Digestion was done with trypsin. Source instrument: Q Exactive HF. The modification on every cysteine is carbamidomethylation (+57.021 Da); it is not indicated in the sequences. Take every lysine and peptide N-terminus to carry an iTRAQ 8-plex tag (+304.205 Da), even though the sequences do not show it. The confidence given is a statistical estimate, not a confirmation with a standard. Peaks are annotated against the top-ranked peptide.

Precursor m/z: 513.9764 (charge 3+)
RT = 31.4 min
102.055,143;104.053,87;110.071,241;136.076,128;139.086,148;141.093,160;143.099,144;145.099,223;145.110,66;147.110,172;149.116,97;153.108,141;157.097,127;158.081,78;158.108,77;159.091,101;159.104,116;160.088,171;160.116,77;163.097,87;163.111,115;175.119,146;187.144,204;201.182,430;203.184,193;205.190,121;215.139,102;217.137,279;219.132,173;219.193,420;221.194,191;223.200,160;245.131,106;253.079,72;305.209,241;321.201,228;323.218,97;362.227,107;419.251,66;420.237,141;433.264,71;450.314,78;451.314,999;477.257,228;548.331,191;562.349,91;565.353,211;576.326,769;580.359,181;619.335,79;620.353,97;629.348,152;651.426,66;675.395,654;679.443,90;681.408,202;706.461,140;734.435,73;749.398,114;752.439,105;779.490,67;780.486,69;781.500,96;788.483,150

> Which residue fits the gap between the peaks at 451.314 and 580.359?
The gap equals 129.045 and corresponds to glutamate (E), which has a residue mass of 129.043.

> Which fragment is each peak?
102.055 -> immonium E; 305.209 -> cleaved tag; 420.237 -> b1; 433.264 -> y5^2; 451.314 -> y1; 477.257 -> b2; 548.331 -> a3; 562.349 -> y2-H2O; 576.326 -> b3; 580.359 -> y2; 675.395 -> b4; 681.408 -> y3; 734.435 -> y4-H2O; 752.439 -> y4; 788.483 -> b5

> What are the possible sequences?
DGVVLATEK 99%

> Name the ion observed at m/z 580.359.
m/z 580.359 is labelled y2, which refers to the last 2 residues (EK), charge 1+.

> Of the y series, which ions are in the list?
y1, y2, y3, y4 and y5.

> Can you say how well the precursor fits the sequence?
Taking 513.9783 as the calculated m/z, the error equals -3.6 ppm.